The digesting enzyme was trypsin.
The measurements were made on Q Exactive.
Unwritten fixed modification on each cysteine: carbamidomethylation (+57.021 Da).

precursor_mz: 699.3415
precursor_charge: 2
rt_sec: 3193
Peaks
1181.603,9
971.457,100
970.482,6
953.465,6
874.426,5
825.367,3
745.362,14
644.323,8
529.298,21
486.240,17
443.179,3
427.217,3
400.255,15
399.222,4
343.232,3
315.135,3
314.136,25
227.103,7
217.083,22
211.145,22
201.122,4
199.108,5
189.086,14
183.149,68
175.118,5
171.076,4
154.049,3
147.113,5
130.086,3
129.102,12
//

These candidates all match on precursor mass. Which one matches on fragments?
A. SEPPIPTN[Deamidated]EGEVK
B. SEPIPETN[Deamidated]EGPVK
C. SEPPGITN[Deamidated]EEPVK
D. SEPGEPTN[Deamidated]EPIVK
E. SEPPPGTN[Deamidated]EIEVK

SEPIPETN[Deamidated]EGPVK, choice B. Match counts for b and y ions: 5 for A, 13 for B, 5 for C, 4 for D and 4 for E.

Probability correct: 99%
Peak labels: 971.457 = y9 | 183.149 = int(PI-CO) | 314.136 = b3 | 217.083 = b2 | 211.145 = int(PI) | 529.298 = y5 | 486.240 = y9++ | 400.255 = y4 | 745.362 = y7 | 189.086 = a2 | 129.102 = y1-H2O | 1181.603 = y11 | 644.323 = y6 | 227.103 = int(EP) | 953.465 = y9-H2O | 147.113 = y1 | 199.108 = int(EP-CO) | 874.426 = y8 | 399.222 = a4 | 443.179 = int(PETN[Deamidated]) | 427.217 = b4 | 343.232 = y3 | 130.086 = y1-NH3